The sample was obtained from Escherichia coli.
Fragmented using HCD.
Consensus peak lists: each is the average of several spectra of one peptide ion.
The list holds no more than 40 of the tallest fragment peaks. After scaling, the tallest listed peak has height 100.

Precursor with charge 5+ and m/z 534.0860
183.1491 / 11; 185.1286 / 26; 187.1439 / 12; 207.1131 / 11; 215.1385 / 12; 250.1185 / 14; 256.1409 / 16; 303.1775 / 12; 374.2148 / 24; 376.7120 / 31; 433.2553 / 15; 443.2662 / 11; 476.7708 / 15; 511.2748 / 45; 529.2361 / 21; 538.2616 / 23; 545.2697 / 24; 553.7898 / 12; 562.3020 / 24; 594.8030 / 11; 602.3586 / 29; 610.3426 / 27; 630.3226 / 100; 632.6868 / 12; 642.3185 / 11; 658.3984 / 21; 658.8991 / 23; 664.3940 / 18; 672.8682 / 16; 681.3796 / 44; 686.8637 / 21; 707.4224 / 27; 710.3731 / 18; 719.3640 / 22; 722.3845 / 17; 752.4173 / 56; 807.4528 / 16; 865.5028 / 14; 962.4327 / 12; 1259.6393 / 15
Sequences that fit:
1) AIISVHTHDDLGLAVGN[Deamidated]SLAAVHAGAR	high
Chemical formula: C115H188N36O37 | Monoisotopic mass: 2665.3936 Da | Order taken from the database: A1-I2, I3-D10, L11-G12, V15-N17, G25-R27
Assigned peaks:
630.3226,b12²⁺
752.4173,y8
511.2748,y5
681.3796,y7
376.7120,y8²⁺
610.3426,y6
185.1286,b2
545.2697,b10²⁺
374.2148,y4
686.8637,b13²⁺
722.3845,b14²⁺
256.1409,y5²⁺
1259.6393,b12
433.2553,y9²⁺
476.7708,y10²⁺
865.5028,y9
553.7898,y12-H2O²⁺
303.1775,y3